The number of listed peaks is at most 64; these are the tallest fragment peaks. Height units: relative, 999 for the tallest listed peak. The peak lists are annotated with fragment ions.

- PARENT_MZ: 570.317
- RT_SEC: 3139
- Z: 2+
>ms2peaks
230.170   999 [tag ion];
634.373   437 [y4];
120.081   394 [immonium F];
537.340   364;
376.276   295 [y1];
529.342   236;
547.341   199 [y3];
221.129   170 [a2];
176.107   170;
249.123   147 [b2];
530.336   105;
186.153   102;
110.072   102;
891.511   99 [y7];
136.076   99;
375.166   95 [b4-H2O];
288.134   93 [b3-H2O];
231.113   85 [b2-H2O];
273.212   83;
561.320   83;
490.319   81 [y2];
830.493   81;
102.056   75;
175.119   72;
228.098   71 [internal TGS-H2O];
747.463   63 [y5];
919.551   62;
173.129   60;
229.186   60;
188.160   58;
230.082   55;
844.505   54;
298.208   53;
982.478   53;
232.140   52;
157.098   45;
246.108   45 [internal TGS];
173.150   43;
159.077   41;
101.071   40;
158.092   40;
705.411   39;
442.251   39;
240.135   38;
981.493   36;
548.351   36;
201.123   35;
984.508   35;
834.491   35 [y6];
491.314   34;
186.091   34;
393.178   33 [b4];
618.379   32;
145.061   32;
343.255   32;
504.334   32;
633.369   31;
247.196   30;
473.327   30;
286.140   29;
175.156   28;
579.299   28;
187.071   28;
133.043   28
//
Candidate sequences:
* FTGSISGNK(tmt) (0.99)
Modifications: a TMT 6/10/11-plex tag on K9; Formula: C47[13C]4H83N12[15N]O16; Calculated mass: 1138.6185 Da; Share of listed intensity explained: 53%; Backbone bonds with an ion: 7 of 8; Measured neutral mass: 1138.619 Da; Order taken from the database: F1-T2

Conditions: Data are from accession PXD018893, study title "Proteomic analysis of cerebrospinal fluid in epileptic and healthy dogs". The sample originates from Canis lupus familiaris. Sample conditions: material: cerebrospinal fluid. Proteins were proteolysed with trypsin. The mass spectrometer used for acquisition was Q Exactive Plus.